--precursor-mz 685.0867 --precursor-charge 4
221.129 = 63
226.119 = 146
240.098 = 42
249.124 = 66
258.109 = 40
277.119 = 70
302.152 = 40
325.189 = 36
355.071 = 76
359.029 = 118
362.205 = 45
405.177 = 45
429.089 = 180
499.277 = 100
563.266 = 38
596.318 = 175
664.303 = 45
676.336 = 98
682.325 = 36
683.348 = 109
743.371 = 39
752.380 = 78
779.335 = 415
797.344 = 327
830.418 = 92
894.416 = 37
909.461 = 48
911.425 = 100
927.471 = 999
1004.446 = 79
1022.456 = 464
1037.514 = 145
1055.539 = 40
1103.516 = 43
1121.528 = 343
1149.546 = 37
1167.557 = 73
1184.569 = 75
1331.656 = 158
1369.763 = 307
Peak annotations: 362.205 y4; 596.318 y6; 683.348 y7; 830.418 y8; 927.471 y9; 1055.539 y10; 1184.569 y11; 1331.656 y12; 752.380 y14(2+); 258.109 b3; 682.325 b7; 797.344 b8; 1022.456 b10; 1121.528 b11; 909.461 y9-18; 1037.514 y10-18; 1167.557 y11-17; 743.371 y14-18(2+); 240.098 b3-18; 664.303 b7-18; 779.335 b8-18; 1004.446 b10-18; 1103.516 b11-18; 221.129 internal TF-28; 226.119 internal PQ; 249.124 internal TF; 277.119 internal FE; 325.189 internal PQV; 405.177 internal FEQ
Top hit: EGASHSLDPQVIATFEQPFSPHGGTK
Match confidence: 0.99
Matched intensity: 79%
Species: Enterobacter cloacae

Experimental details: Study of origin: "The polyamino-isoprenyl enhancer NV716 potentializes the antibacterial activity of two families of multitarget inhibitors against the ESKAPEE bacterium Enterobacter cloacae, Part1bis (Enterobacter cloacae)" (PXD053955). Material from Enterobacter cloacae was analysed. Conditions of this sample: strain: ATCC 23355; material: cell lysate; extract: streptavidin enrichment of click-labelled proteins. Peptides were produced with trypsin as the protease. Spectra from Q Exactive Plus. Fragments with a clear isotope pattern were recalculated as singly charged ions.